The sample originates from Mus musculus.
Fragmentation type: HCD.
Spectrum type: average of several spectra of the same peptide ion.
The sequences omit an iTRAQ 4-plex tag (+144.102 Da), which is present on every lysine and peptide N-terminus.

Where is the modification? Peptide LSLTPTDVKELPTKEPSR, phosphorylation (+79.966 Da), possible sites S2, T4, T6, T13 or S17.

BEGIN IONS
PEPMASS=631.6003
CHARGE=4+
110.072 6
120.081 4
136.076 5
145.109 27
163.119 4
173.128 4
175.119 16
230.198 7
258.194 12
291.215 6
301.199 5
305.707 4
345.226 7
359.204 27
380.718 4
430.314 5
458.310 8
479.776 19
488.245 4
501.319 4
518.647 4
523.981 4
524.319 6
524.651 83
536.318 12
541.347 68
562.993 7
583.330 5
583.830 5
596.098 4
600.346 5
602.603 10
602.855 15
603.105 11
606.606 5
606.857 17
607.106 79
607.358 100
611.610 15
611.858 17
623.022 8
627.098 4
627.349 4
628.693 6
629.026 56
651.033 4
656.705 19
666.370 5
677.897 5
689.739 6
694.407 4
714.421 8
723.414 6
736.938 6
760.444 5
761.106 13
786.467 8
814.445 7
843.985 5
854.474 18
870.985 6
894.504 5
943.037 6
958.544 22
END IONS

T4, not S2, is consistent with b2+ at 345.226 and b3+ at 458.310. Localization to T4 is in line with y14+++ at 629.026, y13++ at 894.504 and y14++ at 943.037; localization to T6 is not. There is a fit between y11+++ at 524.651, y14+++ at 629.026 and y7+ at 958.544 and T4, and none between y11+++ at 524.651, y14+++ at 629.026 and y7+ at 958.544 and T13. Localized to T4: LSLT(+79.97)PTDVKELPTKEPSR.

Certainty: firm
Fragment matches:
- intact tag, 145.109
- y1+, 175.119
- a1+, 230.198
- b1+, 258.194
- b2+, 345.226
- y3+, 359.204
- a3+, 430.314
- b3+, 458.310
- y7++, 479.776
- y4+, 488.245
- int. VKE, 501.319
- y11+++, 524.651
- y8++, 536.318
- b4-H3PO4+, 541.347
- y12+++, 562.993
- int. PTKE, 600.346
- precursor-H3PO4++++, 607.106
- precursor-H3PO4++++ 13C, 607.358
- precursor-H2O++++, 627.098
- precursor-NH3++++, 627.349
- y14+++, 629.026
- b10-H3PO4++, 677.897
- y10++, 736.938
- y5+, 760.444
- y11++, 786.467
- int. PTDVKE, 814.445
- y12++, 843.985
- b7-H3PO4+, 854.474
- y13++, 894.504
- y14++, 943.037
- y7+, 958.544